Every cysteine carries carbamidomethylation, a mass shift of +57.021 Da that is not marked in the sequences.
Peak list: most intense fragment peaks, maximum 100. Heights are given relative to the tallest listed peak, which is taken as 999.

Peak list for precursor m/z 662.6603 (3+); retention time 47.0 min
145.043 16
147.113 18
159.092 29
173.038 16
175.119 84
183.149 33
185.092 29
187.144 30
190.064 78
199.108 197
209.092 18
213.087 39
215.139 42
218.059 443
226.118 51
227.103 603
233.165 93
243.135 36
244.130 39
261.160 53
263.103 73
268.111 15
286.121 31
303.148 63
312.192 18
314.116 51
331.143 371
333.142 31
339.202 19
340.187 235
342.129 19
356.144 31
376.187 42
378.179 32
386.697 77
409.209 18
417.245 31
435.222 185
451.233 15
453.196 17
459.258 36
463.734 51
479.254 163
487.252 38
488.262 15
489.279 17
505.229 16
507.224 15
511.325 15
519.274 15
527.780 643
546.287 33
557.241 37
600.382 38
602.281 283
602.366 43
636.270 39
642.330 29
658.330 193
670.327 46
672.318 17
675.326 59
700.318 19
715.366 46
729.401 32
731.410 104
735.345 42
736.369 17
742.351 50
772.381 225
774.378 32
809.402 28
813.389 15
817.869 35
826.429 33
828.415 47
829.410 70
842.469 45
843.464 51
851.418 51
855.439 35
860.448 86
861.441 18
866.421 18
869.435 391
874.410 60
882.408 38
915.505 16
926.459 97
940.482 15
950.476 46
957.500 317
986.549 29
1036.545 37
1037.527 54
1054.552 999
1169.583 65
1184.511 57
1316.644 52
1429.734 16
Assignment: GKCGLPEIFDPPEELER
Estimated confidence: probable
Modifications: only the fixed ones
Monoisotopic mass: 1984.9564 Da
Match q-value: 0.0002
From protein: NAD-dependent protein deacylase sirtuin-6 (SIRT6, Q8N6T7)
Protein's organism: Homo sapiens
Order taken from the database: G1-E7, F9-D10, L15-E16
Peaks accounted for: 869.435 y7 | 772.381 y6 | 435.222 y7++ | 175.119 y1 | 386.697 y6++ | 675.326 y5 | 851.418 y7-H2O | 742.351 b7 | 855.439 b8 | 546.287 y4 | 378.179 y6-NH3++ | 417.245 y3

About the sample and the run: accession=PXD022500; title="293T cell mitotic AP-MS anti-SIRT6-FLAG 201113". Sample origin: Homo sapiens. Experimental condition: strain: HEK293T; material: cells; treatment: paclitaxel (mitotic arrest); time: mitosis; medium: DMEM with 10% fetal bovine serum; extract: anti-FLAG immunoprecipitation, in-gel digest. The digesting enzyme was trypsin. Fragmentation by HCD; spectra measured on Q Exactive HF.